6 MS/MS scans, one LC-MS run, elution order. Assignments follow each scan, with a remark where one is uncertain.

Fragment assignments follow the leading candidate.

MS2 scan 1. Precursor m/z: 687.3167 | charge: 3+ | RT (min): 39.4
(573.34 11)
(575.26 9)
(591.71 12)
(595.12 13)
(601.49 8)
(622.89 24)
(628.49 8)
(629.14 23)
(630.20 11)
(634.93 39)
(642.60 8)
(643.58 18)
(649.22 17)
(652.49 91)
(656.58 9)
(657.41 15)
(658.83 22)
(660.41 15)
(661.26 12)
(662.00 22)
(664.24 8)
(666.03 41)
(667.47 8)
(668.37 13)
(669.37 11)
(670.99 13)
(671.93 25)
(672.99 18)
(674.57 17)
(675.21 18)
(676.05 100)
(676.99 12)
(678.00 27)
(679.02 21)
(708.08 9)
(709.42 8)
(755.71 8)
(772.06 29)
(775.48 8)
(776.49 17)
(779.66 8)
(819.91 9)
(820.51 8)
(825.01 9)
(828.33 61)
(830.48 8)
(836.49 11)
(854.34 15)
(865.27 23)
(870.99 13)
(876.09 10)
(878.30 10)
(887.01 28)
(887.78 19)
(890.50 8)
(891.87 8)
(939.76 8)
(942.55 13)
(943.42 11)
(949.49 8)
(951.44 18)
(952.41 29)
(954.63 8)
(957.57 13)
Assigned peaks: none made
Matches: unknown

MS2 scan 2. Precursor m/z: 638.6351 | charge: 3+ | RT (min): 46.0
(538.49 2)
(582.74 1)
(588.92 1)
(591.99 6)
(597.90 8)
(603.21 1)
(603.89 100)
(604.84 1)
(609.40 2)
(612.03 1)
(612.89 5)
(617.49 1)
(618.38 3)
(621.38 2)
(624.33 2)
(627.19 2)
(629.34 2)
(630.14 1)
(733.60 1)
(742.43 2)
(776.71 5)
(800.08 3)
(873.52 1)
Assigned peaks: none made
Matches: unidentified

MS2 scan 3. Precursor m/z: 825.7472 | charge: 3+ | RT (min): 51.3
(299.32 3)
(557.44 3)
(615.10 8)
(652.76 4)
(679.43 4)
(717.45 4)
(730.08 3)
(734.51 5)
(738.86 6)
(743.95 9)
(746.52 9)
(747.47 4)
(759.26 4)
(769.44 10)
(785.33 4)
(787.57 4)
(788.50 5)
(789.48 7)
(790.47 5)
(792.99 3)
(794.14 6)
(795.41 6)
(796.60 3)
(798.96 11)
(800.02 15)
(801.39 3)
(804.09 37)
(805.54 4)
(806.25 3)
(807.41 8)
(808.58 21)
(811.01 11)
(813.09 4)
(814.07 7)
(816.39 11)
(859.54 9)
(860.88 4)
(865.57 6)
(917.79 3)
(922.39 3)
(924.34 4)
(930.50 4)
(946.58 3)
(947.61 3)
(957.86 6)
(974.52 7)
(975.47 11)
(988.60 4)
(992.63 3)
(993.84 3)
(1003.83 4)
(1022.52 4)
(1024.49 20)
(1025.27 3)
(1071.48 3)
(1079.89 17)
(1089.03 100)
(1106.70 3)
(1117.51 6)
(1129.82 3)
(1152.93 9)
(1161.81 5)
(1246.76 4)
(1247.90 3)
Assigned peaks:
y18++	1024.49
y19-H2O++ or y19-NH3++	1079.89
b13-H2O++	800.02
y7	746.52
y8	859.54
y17++	974.52
b14++	865.57
y10	1117.51
y9	988.60
b17++	1022.52
y11	1246.76
y7 iso1	747.47
y11 iso1	1247.90
b19++	1129.82
Matches:
* IK(cm)EVTERAEDEEEINAELTAK (35%)

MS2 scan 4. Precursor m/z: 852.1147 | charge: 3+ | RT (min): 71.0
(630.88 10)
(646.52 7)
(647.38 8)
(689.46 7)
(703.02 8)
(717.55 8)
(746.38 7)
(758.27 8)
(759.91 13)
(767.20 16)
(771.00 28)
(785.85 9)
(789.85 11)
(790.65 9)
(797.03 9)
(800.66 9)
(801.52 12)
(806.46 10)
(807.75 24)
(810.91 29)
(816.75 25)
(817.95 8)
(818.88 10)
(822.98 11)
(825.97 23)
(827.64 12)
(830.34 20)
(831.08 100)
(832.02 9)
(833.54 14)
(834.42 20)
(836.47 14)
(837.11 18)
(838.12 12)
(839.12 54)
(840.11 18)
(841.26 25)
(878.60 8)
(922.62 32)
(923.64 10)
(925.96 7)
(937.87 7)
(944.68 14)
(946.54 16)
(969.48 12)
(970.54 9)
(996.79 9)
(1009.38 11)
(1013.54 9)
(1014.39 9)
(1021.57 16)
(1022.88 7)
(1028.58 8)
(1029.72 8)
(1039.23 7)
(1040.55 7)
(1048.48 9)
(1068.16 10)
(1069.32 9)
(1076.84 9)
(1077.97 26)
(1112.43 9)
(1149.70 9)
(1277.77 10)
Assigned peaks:
y9	922.62
y20++	1077.97
b15++	816.75
b14++	767.20
y10	1021.57
y9 iso1	923.64
y12	1277.77
y11	1149.70
b21++	1112.43
b13++	703.02
b7-NH3	746.38
b19-H2O++	1039.23
Matches:
* VGNEYVTKGQTVQQVYNSVGALAK selected as M+1 (55%)
* VGN(deam)EYVTKGQTVQQVYNSVGALAK (25%)
* VGNEYVTKGQTVQ(deam)QVYNSVGALAK (5%)

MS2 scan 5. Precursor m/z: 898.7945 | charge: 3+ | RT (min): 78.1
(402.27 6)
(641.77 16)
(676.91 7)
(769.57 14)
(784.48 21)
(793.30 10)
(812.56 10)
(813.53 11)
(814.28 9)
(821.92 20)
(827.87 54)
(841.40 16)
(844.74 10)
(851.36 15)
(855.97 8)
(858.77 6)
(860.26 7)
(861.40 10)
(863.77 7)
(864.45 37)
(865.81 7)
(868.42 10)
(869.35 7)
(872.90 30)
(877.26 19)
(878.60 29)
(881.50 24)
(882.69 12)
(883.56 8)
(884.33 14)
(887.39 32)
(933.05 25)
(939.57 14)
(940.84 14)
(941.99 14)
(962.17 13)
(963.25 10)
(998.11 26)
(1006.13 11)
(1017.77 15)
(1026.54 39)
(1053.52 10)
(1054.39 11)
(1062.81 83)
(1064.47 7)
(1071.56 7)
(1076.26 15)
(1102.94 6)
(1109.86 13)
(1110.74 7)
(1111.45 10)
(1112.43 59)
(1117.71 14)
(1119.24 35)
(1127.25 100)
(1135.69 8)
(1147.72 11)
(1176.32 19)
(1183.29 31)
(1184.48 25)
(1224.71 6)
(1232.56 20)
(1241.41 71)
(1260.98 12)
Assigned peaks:
y19++	1127.25
y18++	1062.81
y21++	1241.41
y21+++	827.87
b21-H2O++ or y20++	1183.29
b15++	878.60
b13-H2O++	784.48
b14++	821.92
y6	769.57
y8	939.57
y10	1109.86
b22++	1260.98
y17++	1006.13
b13++	793.30
b7-NH3	814.28
b20++	1135.69
y15++	863.77
y12++	676.91
y10 iso1	1110.74
y11	1224.71
Matches:
* NVN(deam)IQNFHTSWKDGLGLC(cam)ALIHR (70%)
* NVNIQ(deam)NFHTSWKDGLGLC(cam)ALIHR (15%)
* N(deam)VNIQNFHTSWKDGLGLC(cam)ALIHR (10%)
The site of the modification is ambiguous.
Source protein: Alpha-actinin-2 (Actn2, Q9JI91)
Residues: 170-192

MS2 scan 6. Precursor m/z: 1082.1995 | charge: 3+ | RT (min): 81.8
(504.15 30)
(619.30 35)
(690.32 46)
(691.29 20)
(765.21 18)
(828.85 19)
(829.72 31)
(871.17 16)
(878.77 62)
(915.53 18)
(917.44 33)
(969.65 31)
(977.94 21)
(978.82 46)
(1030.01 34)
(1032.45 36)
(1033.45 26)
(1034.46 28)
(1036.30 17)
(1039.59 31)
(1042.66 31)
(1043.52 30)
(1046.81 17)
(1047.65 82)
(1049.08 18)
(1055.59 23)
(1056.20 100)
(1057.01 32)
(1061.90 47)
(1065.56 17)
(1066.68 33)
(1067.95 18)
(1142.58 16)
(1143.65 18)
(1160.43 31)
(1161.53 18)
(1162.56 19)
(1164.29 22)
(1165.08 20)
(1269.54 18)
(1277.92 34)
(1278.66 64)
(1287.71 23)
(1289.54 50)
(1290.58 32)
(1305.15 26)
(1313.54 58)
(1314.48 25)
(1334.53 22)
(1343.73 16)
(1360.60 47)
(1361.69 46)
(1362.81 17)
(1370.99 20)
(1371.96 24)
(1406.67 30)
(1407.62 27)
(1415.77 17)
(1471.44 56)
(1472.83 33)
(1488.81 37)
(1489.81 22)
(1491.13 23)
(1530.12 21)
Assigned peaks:
y22++	1278.66
b15++	878.77
b23++	1313.54
y11	1289.54
y12	1360.60
y17++	978.82
y12 iso1	1361.69
y6	690.32
y13	1488.81
y9	1032.45
y5	619.30
b22++	1277.92
y8	917.44
y11 iso1	1290.58
y10	1160.43
b18++	1042.66
y4	504.15
b25++	1406.67
y9 iso1	1033.45
b11	1287.71
b20++	1164.29
y13 iso1	1489.81
b17++	977.94
b24++	1370.99
y6 iso1	691.29
b14++	828.85
b13++	765.21
y10 iso1	1161.53
b12	1415.77
y10-H2O	1142.58
Matches:
* M(ox)VSLLQEKNDLQLQVQAEQDNLADAEER selected as M+1 (90%)
Modified residues: oxidation on M1
Source protein: Myosin-7 (Myh7, Q91Z83)
Residues: 877-904

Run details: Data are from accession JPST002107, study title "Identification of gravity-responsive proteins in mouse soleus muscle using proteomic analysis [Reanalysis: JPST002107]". Species sampled: Mus musculus. Cleaved with trypsin. Tandem mass spectra were obtained on LTQ Orbitrap Elite by means of CID fragmentation. MS2 resolution: low (0.5 m/z tolerance).